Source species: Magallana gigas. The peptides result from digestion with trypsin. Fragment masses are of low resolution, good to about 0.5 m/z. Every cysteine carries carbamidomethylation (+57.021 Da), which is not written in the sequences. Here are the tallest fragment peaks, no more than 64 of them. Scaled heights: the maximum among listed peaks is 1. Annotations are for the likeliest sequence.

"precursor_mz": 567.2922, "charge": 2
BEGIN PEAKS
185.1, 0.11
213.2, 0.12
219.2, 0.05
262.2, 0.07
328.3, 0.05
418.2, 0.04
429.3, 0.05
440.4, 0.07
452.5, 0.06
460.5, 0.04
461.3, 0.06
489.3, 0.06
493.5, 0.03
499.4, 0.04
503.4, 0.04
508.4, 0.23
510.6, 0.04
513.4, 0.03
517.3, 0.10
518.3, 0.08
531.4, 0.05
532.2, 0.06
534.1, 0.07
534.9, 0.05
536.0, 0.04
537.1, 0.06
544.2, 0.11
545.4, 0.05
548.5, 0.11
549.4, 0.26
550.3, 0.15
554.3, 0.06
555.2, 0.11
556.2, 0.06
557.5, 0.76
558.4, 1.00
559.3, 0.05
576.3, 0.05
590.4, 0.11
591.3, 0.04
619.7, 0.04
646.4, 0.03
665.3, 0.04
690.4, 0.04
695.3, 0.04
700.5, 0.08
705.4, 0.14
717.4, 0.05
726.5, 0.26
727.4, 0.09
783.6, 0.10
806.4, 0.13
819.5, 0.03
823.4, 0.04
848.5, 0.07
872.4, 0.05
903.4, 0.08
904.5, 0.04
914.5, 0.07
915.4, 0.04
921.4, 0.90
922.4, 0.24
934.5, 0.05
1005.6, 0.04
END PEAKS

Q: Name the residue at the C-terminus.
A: R, that is, arginine.

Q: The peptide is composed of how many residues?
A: Length: 10 residues.

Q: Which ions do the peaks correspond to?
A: y(2) +SR = 262.2 | y(4) +NL = 489.3 | y(5) +T = 590.4 | y(6) +D = 705.4 | y(7) +T = 806.4 | y(8) +D = 921.4 | y(8)^2 = 461.3 | b(2) +LV = 213.2 | b(3) +D = 328.3 | b(4) +T = 429.3 | b(5) +D = 544.2 | b(8) +TNL = 872.4 | y(8)-18 = 903.4 | a(2) = 185.1 | precursor-18^2 = 558.4 | b(5) M+1 = 545.4 | y(5) M+1 = 591.3 | y(8) M+1 = 922.4

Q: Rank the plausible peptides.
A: LVDTDTNLSR, probability 0.99

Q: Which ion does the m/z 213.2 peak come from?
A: m/z 213.2 is due to b(2), that is, the first 2 residues (LV), charge 1+.

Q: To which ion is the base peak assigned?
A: Ion: precursor-18^2. m/z: 558.4. Corresponds to the whole peptide after loss of water.

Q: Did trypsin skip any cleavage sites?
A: No missed cleavages.